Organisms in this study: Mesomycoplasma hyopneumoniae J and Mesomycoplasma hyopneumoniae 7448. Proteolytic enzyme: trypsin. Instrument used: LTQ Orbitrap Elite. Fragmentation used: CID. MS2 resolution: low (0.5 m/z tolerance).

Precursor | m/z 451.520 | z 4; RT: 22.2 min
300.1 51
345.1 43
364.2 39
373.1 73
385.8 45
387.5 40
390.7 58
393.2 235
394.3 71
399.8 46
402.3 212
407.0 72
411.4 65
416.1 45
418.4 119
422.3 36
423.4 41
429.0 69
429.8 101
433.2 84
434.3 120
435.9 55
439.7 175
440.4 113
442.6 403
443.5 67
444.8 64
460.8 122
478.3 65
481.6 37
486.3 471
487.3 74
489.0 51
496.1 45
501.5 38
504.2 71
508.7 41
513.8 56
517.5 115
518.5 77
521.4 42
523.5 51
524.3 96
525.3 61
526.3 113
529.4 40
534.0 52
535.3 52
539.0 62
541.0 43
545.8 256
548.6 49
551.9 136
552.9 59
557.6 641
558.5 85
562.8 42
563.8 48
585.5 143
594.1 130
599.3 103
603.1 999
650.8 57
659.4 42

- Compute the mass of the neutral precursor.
  The value is 1802.051 Da, the product of (m/z − 1.00728) and 4.

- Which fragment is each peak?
  460.8: y7++, 517.5: y8++ +L, 545.8: y9++ +G, 603.1: y10++ +N, 373.1: b3 +RSE, 486.3: b4 +L, 599.3: b5 +I, 442.6: b8++ +NGL, 487.3: b4 13C

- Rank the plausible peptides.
  RSELINGLIRNYVKK
Confidence: 98%